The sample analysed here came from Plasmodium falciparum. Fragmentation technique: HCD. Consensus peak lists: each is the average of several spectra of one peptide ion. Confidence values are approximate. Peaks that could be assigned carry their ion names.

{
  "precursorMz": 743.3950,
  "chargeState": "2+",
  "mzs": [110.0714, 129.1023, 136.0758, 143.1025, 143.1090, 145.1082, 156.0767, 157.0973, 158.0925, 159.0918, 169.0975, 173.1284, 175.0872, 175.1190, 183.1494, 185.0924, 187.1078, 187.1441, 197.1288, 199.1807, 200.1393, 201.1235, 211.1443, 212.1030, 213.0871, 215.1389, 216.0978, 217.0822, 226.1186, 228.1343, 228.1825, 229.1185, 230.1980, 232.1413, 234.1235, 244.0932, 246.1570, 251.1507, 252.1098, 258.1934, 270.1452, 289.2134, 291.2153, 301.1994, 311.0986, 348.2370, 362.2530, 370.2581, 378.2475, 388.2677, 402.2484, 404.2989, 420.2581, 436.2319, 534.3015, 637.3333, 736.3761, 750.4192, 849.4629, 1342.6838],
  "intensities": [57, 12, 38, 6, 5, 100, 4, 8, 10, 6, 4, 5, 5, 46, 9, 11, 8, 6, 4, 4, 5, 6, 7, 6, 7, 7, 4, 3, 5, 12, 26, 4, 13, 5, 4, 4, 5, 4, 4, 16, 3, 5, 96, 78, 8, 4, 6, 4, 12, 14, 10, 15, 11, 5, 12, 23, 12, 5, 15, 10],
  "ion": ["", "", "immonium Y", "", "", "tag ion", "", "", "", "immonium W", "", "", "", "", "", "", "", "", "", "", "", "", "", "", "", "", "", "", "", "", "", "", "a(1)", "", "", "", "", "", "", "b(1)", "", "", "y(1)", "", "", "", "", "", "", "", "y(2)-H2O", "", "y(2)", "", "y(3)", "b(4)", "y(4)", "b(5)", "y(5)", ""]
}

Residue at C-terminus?
K (lysine).

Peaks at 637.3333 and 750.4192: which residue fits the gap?
A gap of 113.0859 fits leucine or isoleucine (L/I), residue mass 113.0841.

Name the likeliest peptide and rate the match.
(itraq4)-ITYDLW(ox)NEK(itraq4) (confident)

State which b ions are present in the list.
b1, b4 and b5.

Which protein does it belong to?
Endoplasmic reticulum-resident calcium binding protein (ERC, Q8IIR7), residues 264 to 272.

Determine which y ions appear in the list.
y1, y2, y3, y4 and y5.

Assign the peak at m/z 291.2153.
The signal at m/z 291.2153 corresponds to y(1), namely the last residue (K), charge 1+.